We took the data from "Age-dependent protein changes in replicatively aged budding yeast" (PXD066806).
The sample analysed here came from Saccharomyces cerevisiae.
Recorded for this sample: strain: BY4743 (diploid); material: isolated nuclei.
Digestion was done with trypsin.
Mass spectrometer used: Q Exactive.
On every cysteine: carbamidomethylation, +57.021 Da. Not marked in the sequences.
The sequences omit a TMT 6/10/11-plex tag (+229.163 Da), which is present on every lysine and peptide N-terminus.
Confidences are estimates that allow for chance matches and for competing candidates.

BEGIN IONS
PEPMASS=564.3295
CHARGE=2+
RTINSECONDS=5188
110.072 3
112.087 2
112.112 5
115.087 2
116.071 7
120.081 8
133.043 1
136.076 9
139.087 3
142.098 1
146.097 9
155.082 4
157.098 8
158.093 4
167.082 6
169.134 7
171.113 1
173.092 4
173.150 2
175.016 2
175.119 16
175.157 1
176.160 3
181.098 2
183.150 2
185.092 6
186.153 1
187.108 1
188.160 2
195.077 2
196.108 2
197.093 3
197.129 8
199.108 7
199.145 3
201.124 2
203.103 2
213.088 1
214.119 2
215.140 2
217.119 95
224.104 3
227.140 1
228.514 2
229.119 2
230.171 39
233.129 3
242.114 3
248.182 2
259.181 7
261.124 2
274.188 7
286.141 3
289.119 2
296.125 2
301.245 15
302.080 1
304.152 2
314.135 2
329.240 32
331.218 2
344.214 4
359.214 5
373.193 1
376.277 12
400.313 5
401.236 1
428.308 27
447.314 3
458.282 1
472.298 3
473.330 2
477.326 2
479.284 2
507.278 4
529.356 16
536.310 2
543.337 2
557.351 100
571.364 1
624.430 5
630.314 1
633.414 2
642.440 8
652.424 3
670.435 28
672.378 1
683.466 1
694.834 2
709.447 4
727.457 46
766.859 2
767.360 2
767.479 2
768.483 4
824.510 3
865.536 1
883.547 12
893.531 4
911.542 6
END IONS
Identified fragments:
- 217.119: y2 +PT
- 304.152: y3 +S
- 329.240: b1 +V
- 428.308: b2 +V
- 557.351: b3 +E
- 670.435: b4 +I
- 727.457: b5 +G
- 824.510: b6 +P
- 911.542: b7 +S
- 199.108: y2-H2O
- 286.141: y3-H2O
- 652.424: b4-H2O
- 709.447: b5-H2O
- 893.531: b7-H2O
- 301.245: a1
- 400.313: a2
- 529.356: a3
- 642.440: a4
- 883.547: a7
- 155.082: internal GP
- 157.098: internal PS-CO
- 167.082: internal PS-H2O
- 171.113: internal IG
- 185.092: internal PS
- 201.124: internal VE-CO
- 224.104: internal GPS-H2O
- 229.119: internal VE
- 242.114: internal GPS
- 230.171: tag ion
Sequence: VVEIGPSPT (confidence 0.99)
Chemical formula: C48[13C]4H87N10[15N]O16 | Theoretical neutral mass: 1126.6437 Da | Intensity explained: 68% | Bond coverage: 7 of 8 | Protein: Fatty acid synthase subunit alpha (FAS2, P19097) | Taxon: Saccharomyces cerevisiae | Specificity: one end was not made by the enzyme | Stretches of unproven order: P8-T9